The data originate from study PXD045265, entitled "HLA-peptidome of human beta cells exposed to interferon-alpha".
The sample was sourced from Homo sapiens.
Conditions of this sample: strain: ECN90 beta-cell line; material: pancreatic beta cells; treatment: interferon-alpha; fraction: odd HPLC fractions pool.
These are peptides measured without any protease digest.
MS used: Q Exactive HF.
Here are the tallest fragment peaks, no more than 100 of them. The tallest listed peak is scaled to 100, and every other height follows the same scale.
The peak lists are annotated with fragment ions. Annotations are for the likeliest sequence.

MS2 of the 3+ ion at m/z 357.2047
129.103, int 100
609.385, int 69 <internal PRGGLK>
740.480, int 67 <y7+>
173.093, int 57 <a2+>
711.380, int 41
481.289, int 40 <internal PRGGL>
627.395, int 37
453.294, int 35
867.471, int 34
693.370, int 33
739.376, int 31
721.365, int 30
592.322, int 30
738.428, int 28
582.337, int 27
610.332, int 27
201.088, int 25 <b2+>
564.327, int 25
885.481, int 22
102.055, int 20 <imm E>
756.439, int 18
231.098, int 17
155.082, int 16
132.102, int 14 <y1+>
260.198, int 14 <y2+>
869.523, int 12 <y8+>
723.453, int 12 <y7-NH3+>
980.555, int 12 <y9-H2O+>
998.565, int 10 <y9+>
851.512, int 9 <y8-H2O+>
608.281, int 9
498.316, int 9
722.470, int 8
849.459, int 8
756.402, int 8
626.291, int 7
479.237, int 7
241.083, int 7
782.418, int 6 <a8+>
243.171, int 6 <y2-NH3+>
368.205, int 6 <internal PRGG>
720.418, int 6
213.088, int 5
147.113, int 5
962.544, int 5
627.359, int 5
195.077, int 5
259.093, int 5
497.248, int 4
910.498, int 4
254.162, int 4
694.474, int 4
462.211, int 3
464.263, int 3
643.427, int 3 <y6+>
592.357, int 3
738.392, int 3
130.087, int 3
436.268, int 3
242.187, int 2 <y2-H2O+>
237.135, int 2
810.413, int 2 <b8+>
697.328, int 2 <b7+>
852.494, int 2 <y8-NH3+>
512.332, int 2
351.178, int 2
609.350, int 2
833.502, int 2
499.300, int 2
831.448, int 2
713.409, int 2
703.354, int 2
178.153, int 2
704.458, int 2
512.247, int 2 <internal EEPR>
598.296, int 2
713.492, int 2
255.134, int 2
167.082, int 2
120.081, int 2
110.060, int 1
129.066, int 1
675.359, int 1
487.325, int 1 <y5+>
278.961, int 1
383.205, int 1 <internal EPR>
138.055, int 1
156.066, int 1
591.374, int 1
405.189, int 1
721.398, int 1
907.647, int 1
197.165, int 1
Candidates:
- AEEPRGGLKI (prob. 0.99)
Theoretical neutral mass: 1068.5928 Da | Share of listed intensity explained: 35% | Cleavages seen: 8 of 9 | Measured neutral mass: 1068.592 Da | Order not shown by the fragments: none